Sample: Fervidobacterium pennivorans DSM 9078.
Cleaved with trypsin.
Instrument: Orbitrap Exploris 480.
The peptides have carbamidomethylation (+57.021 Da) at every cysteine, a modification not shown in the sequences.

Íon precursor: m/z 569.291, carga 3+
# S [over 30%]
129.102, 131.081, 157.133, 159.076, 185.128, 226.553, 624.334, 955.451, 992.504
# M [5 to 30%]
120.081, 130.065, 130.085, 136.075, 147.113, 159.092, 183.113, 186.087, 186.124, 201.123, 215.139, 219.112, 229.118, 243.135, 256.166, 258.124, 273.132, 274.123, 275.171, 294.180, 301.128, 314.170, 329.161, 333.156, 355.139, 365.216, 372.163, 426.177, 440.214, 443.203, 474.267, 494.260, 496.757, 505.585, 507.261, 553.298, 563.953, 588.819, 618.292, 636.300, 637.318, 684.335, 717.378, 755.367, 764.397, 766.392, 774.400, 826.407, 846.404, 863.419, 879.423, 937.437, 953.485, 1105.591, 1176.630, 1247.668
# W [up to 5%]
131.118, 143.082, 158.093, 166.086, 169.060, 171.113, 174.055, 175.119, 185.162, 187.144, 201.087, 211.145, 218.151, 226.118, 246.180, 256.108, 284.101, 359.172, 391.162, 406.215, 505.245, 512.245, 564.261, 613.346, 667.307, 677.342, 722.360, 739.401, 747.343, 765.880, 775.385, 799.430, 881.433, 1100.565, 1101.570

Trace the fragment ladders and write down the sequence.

With m/z 569.291 and charge 3+, the precursor has a neutral mass of 1704.851 Da.

Start at 19.018 (water plus a proton) and follow the y series from the C-terminus:
y1 147.113: +128.095 = K
y2 246.180: +99.067 = V
y3 406.215: +160.035 = C(+57.02)
y4 507.261: +101.046 = T
y5 636.300: +129.039 = E
y6 764.397: +128.097 = K
y7 879.423: +115.026 = D
y8 992.504: +113.081 = L/I
y9 1105.591: +113.087 = L/I
y10 1176.630: +71.039 = A
y11 1247.668: +71.038 = A
Gap between the last y ion and the whole peptide (MH+): 458.19 = a gap, left open

Combined: <458.19>AALLDKETCVK. These steps give only the mass of each gap. L is written for L/I.

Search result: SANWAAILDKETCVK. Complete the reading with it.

458.19 = SANW (calculated 458.191)
Peptide mass: 1704.851 Da (calculated).

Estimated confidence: very strong
Peak labels: 131.081 (a2), 159.076 (b2), 129.102 (y1-H2O), 992.504 (y8), 624.334 (y11++), 879.423 (y7), 159.092 (imm. W), 147.113 (y1), 588.819 (y10++), 764.397 (y6), 1105.591 (y9), 1176.630 (y10), 1247.668 (y11), 496.757 (y8++), 553.298 (y9++), 507.261 (y4), 329.161 (internal-WAA), 130.085 (y1-NH3), 636.300 (y5), 717.378 (y12++), 774.400 (y13++), 256.166 (internal-AAI), 443.203 (internal-ANWA), 440.214 (y7++), 618.292 (y5-H2O), 406.215 (y3), 765.880 (y13-NH3++), 246.180 (y2)